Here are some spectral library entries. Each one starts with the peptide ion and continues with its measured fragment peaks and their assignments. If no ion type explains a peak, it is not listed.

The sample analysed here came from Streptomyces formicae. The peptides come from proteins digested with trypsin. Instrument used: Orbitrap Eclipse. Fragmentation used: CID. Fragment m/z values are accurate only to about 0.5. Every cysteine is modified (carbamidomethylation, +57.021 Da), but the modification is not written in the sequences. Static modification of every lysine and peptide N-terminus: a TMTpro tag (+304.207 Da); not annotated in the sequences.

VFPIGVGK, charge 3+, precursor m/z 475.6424
304.22,12 y(3)++
332.72,28 y(4)++
381.21,13 b(4)++
409.75,22 b(5)++
437.80,3 y(6)++
451.31,21 y(1)
459.26,100 b(6)++
469.62,9 prec-H2O+++
487.85,17 b(7)++
508.35,94 y(2)
509.30,16 y(2) isotope
551.31,4 b(2)
552.42,1 b(2) isotope
607.45,2 y(3)
664.44,9 y(4)
665.38,2 y(4) isotope
761.53,22 b(4)
762.37,3 b(4) isotope
818.52,29 b(5)
819.46,10 b(5) isotope
Confidence: almost certain, 99%